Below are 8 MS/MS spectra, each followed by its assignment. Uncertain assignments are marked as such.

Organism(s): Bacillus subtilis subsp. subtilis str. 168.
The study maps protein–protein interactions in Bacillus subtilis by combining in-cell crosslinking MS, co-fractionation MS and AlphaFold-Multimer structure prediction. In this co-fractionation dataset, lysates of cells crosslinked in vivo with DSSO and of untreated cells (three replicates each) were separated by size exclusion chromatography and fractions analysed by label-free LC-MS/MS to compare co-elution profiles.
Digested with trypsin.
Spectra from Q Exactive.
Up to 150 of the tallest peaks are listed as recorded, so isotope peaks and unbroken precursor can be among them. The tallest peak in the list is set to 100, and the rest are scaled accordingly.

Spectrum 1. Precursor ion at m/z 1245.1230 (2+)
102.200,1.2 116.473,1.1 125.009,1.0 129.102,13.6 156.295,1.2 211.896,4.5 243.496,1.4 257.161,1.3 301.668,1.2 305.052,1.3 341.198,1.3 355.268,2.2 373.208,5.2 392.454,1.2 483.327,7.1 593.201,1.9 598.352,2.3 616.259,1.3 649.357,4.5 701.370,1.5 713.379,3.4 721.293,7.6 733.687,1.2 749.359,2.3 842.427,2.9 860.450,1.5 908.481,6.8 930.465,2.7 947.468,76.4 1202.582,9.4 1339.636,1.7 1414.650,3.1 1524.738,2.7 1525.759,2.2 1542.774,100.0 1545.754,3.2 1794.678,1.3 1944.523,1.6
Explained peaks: 1542.774: y13; 947.468: b9; 129.102: y1-H2O; 257.161: y2-H2O
Proposed sequence: KTDAIEASMAVSEMYLQKAFQK
Estimated confidence: 60%

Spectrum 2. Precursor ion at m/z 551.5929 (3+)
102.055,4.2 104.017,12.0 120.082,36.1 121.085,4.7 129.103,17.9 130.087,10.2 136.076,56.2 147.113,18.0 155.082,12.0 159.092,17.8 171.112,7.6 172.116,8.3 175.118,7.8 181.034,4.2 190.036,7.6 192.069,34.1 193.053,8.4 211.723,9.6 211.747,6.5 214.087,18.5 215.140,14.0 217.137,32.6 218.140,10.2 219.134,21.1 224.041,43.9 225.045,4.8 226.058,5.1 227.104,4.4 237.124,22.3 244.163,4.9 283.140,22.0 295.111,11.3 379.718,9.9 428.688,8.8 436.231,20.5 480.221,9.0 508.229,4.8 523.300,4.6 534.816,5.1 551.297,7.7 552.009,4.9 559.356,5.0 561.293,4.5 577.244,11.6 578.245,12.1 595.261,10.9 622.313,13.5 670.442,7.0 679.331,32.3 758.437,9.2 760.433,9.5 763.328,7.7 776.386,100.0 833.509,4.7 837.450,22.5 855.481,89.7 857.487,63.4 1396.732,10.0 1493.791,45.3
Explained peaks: 175.118: y1 +R; 436.231: y3 +FN; 622.313: y4 +W; 679.331: y5 +G; 776.386: y6 +P; 295.111: b2 +FM[+15.9949]; 508.229: b4 +NV; 595.261: b5 +S; 577.244: b5-H2O; 283.140: PAN internal; 120.082: imm F; 159.092: imm W; 121.085: imm F isotope
Proposed sequence: FM[+15.9949]NVSPANPGWFNR
Estimated confidence: 99%
Elemental formula: C75H105N21O20S

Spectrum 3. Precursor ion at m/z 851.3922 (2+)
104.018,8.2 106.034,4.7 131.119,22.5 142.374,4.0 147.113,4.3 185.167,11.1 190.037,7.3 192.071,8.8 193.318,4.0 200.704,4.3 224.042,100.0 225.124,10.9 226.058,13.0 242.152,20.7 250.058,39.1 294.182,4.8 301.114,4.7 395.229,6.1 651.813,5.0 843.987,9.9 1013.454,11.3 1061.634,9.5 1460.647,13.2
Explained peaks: 147.113: y1 +K; 294.182: y2 +F; 395.229: y3 +T; 1013.454: y8; 1460.647: y12; 242.152: b2 +LQ; 225.124: b2-NH3; 301.114: QDG internal
Proposed sequence: LQDGQFSEC[+71.0371]DLTFK
Estimated confidence: 90%

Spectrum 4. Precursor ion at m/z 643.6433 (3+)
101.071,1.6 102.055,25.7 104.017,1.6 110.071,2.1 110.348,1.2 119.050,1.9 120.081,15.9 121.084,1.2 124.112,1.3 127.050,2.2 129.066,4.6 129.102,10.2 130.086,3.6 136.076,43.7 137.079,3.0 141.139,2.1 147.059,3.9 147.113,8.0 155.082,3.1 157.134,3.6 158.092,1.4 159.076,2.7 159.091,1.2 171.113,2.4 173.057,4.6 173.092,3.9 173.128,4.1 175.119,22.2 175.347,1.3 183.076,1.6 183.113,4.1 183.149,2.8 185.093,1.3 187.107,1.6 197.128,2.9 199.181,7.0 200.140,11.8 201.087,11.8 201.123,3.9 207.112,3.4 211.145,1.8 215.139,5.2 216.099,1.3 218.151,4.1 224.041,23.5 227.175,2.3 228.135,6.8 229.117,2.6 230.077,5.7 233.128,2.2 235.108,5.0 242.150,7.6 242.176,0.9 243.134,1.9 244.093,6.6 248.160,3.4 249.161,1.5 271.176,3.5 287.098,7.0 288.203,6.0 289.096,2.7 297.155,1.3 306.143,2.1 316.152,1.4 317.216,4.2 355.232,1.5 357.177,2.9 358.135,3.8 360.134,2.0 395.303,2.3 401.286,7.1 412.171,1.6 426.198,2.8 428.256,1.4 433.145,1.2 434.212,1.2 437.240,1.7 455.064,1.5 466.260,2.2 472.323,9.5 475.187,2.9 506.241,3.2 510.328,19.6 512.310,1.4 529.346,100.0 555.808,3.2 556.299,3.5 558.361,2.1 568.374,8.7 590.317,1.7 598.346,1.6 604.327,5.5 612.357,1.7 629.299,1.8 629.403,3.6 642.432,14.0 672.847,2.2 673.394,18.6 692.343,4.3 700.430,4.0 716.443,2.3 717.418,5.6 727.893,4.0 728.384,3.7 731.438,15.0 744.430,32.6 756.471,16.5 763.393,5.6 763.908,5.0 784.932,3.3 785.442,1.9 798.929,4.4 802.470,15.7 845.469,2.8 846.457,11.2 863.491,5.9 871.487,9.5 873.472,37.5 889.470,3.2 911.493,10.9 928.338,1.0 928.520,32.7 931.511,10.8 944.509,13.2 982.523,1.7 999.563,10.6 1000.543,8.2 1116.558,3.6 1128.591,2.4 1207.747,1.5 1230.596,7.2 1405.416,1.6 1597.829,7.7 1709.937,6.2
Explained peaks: 147.113: y1 +K; 248.160: y2 +T; 604.327: y5 +NEL; 717.418: y6 +L; 846.457: y7 +E; 216.099: b2 +QS; 129.102: y1-H2O; 130.086: y1-NH3; 475.187: b4-NH3; 101.071: a1; 102.055: imm E; 120.081: imm F; 121.084: imm F isotope
Proposed sequence: QSFEFDETVELNELTK
Estimated confidence: 90%
Elemental formula: C85H129N19O32

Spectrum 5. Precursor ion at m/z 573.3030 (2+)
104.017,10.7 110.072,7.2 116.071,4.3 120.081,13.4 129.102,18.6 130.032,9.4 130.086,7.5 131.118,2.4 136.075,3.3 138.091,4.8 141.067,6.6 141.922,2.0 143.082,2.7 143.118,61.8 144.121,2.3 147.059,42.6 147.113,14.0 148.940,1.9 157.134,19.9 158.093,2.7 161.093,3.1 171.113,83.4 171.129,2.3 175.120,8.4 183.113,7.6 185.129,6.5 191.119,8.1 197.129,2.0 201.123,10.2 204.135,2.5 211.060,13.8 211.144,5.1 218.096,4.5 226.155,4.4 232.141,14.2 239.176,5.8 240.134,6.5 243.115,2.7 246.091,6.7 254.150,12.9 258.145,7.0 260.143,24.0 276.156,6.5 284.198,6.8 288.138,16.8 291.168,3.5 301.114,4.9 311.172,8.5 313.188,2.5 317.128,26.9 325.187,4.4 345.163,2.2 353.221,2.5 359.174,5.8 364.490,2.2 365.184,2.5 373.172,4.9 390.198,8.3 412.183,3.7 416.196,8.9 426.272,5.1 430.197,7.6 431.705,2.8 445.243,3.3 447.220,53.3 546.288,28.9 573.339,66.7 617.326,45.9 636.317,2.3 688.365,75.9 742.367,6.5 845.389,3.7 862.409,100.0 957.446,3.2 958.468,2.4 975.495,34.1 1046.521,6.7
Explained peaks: 147.113: y1 +K; 276.156: y2 +E; 390.198: y3 +N; 447.220: y4 +G; 546.288: y5 +V; 617.326: y6 +A; 688.365: y7 +A; 862.409: y8 +C[+71.0371]; 431.705: y8^2+; 975.495: y9 +I; 1046.521: y10 +A; 171.113: b2 +VA; 284.198: b3 +I; 129.102: y1-H2O; 130.086: y1-NH3; 258.145: y2-H2O; 373.172: y3-NH3; 430.197: y4-NH3; 845.389: y8-NH3; 958.468: y9-NH3; 143.118: a2; 143.082: AA internal; 157.134: AI-CO internal; 185.129: AI internal; 218.096: C[+71.0371]A-CO internal; 246.091: C[+71.0371]A internal; 260.143: IC[+71.0371]-CO internal; 288.138: IC[+71.0371] internal; 301.114: GNE internal; 317.128: C[+71.0371]AA internal; 359.174: AIC[+71.0371] internal; 416.196: C[+71.0371]AAV internal; 144.121: a2 isotope
Proposed sequence: VAIC[+71.0371]AAVGNEK
Estimated confidence: 90%

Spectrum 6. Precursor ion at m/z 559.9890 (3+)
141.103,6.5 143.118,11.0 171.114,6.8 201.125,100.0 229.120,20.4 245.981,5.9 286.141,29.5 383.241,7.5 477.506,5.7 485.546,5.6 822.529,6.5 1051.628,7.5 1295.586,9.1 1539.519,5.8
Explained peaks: 383.241: y3 +HVK; 822.529: y7; 1051.628: y10 +GTA; 229.120: b2 +DI; 286.141: b3 +G; 201.125: a2; 143.118: IG-CO internal; 171.114: IG internal
Proposed sequence: DIGIDLGTANVLIHVK
Estimated confidence: 90%
Elemental formula: C75H128N20O23

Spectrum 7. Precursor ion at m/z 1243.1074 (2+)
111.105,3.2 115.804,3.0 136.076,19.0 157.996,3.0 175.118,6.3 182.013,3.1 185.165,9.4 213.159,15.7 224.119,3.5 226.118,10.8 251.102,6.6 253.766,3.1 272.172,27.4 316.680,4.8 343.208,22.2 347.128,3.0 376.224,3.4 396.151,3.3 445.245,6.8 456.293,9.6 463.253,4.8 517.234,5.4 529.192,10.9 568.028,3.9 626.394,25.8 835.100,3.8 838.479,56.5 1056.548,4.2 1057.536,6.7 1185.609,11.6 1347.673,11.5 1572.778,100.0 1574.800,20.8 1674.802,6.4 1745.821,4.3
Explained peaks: 175.118: y1 +R; 272.172: y2 +P; 343.208: y3 +A; 456.293: y4 +I; 626.394: y6 +AV; 838.479: y8 +PD; 1056.548: y10 +SM; 1347.673: y12 +YQ; 1572.778: y14 +PQ; 213.159: b2 +LV; 376.224: b3 +Y; 463.253: b4 +S; 445.245: b4-H2O; 185.165: a2; 226.118: PQ internal; 251.102: YS internal; 529.192: YSYD internal; 136.076: imm Y
Proposed sequence: LVYSYDATPQYQSMPDAVIAPR
Estimated confidence: 99%
Elemental formula: C112H169N27O35S

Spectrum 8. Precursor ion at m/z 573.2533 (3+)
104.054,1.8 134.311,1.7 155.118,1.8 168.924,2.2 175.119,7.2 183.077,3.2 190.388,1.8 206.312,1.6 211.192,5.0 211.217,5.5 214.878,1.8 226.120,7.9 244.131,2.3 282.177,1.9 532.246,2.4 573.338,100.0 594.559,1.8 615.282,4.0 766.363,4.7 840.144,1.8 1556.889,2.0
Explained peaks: 175.119: y1 +R; 532.246: y6; 766.363: y8 +PH; 615.282: y12^2+; 244.131: b3 +GSV; 226.120: b3-H2O; 104.054: imm M
Proposed sequence: GSVMNPNDHPHGGGEGR
Estimated confidence: 90%
Elemental formula: C68H104N26O25S